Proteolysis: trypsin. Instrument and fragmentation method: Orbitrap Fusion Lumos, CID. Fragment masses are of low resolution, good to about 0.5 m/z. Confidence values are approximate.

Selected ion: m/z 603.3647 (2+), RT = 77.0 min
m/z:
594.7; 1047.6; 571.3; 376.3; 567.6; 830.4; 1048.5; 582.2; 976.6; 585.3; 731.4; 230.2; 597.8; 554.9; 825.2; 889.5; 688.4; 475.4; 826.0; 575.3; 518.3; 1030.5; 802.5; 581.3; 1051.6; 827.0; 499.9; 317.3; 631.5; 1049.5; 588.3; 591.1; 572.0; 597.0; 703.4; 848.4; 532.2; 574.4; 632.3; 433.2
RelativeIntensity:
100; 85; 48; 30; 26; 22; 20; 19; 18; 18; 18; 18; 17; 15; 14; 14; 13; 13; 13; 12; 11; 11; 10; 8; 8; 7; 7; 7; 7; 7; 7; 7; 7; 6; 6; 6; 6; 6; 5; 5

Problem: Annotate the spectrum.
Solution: [(475.4, "y(2)"), (574.4, "y(3)"), (631.5, "y(4)"), (688.4, "y(5)"), (802.5, "y(6)"), (889.5, "y(7)"), (317.3, "b(1)"), (518.3, "b(3)"), (575.3, "b(4)"), (632.3, "b(5)"), (731.4, "b(6)"), (830.4, "b(7)"), (703.4, "a(6)"), (376.3, "y(1) or a(2)"), (594.7, "p-H2O²⁺")]

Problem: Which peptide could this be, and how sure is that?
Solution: [TMT6plex]-SSNGGVVK[TMT6plex] - 0.99

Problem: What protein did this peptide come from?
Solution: Polypyrimidine tract-binding protein 1 (Ptbp1, Q00438), residues 500 to 507.